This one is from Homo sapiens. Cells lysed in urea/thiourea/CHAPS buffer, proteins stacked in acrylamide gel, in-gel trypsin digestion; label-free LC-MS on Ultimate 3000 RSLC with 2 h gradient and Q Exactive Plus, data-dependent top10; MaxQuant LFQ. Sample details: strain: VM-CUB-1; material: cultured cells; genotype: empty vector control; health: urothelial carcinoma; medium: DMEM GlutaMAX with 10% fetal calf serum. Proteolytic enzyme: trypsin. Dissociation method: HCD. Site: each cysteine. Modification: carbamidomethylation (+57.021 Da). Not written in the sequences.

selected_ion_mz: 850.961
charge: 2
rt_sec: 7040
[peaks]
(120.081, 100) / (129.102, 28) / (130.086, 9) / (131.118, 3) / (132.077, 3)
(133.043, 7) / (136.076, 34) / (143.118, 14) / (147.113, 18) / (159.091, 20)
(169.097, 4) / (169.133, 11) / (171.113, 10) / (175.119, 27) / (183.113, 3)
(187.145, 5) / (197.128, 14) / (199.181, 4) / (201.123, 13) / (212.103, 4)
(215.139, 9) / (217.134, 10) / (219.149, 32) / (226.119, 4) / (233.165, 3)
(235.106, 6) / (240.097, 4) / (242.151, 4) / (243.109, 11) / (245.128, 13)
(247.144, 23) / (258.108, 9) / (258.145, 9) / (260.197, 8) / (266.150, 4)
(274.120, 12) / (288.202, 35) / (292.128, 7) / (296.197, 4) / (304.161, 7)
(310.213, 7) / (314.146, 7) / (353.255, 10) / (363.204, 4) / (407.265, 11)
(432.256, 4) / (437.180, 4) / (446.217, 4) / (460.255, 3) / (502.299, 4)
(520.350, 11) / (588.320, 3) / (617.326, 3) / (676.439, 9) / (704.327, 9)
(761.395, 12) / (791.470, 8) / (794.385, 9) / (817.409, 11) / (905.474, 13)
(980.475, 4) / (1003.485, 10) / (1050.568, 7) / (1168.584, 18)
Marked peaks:
- 147.113: y1 +K
- 260.197: y2 +L
- 407.265: y3 +F
- 520.350: y4 +I
- 676.439: y6 +GV
- 791.470: y7 +D
- 1050.568: y9 +CV
- 247.144: b2 +VF
- 129.102: y1-H2O
- 130.086: y1-NH3
- 219.149: a2
- 258.145: internal-SGL
- 274.120: internal-FSG-H2O
- 292.128: internal-FSG
- 120.081: imm(F)
- 133.043: imm(C(cam))
Proposed sequence: VFFSGLCVDGVIFLK
ID confidence: very strong
Mods: only the fixed ones; Molecular formula: C82H125N17O20S; Calculated monoisotopic mass: 1699.9008 Da; Backbone bonds with an ion: 8 of 14; Protein: RNA-binding protein 12B (RBM12B, Q8IXT5); Measured neutral mass: 1699.907 Da